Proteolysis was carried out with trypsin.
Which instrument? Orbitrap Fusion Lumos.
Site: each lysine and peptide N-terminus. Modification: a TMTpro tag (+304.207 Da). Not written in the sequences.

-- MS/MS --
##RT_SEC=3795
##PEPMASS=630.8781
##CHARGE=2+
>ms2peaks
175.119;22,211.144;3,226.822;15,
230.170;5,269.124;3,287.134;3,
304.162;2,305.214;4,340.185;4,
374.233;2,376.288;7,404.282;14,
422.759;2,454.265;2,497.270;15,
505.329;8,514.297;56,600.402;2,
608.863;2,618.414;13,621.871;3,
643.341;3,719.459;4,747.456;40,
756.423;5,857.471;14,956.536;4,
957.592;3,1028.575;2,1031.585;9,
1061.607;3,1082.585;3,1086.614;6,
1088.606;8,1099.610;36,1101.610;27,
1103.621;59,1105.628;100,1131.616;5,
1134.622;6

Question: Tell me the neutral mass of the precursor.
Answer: The calculation (m/z − 1.00728) × 2 returns 1259.742 Da.

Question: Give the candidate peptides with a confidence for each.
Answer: VTLEPLER, high

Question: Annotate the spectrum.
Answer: 175.119 [y1] | 287.134 [y2-NH3] | 304.162 [y2] | 305.214 [whole tag] | 340.185 [int(LEP)] | 376.288 [a1] | 404.282 [b1] | 497.270 [y4-NH3] | 505.329 [b2] | 514.297 [y4] | 600.402 [b3-H2O] | 618.414 [b3] | 621.871 [precursor-H2O^2+] | 643.341 [y5] | 719.459 [a4] | 747.456 [b4] | 756.423 [y6] | 857.471 [y7] | 957.592 [b6]

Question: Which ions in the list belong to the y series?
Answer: y1, y2, y4, y5, y6 and y7.

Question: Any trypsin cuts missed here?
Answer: No.